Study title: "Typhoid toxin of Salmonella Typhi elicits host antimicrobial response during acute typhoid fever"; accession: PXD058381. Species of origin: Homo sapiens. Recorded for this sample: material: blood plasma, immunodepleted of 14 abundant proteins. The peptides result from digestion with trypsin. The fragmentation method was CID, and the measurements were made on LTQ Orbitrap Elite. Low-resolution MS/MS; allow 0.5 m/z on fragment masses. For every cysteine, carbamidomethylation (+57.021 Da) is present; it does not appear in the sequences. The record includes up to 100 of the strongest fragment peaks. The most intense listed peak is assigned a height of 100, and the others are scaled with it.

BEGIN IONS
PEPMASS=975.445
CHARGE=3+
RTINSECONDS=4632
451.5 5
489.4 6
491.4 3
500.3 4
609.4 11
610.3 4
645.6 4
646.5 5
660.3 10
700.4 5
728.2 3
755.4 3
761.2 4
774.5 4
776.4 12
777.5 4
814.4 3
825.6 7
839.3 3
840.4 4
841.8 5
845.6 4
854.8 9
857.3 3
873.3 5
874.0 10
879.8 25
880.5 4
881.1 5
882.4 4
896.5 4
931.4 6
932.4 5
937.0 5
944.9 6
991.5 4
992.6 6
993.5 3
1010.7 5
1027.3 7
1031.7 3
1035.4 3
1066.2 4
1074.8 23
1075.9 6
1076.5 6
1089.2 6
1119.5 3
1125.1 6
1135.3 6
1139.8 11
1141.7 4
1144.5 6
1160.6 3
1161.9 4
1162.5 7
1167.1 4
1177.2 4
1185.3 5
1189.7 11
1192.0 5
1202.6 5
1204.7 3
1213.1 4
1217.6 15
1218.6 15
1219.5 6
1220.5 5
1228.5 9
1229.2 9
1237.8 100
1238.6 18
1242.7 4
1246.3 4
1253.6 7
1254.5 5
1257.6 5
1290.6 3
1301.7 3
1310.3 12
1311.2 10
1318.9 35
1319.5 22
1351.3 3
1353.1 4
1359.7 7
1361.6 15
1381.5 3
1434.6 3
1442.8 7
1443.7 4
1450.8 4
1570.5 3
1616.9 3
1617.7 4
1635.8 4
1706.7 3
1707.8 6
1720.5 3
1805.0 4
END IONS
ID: TWYPEVPKCEWETPEGCEQ(+0.98)VLTGK - 0.65; something else - 0.35
Neutral mass: 2923.313 Da
Peaks accounted for: 646.5 [y6]; 1218.6 [y11]; 1319.5 [y12]; 660.3 [y12++]; 882.4 [y15++]; 1074.8 [y18++]; 1237.8 [y21++]; 1318.9 [y22++]; 879.8 [y22+++]; 776.4 [b6]; 1290.6 [b10]; 1706.7 [b13]; 1139.8 [b18++]; 1228.5 [y21-H2O++]; 1144.5 [b9-NH3]; 1310.3 [y22-H2O++ or b21++]; 777.5 [b6 13C]; 1219.5 [y11 13C]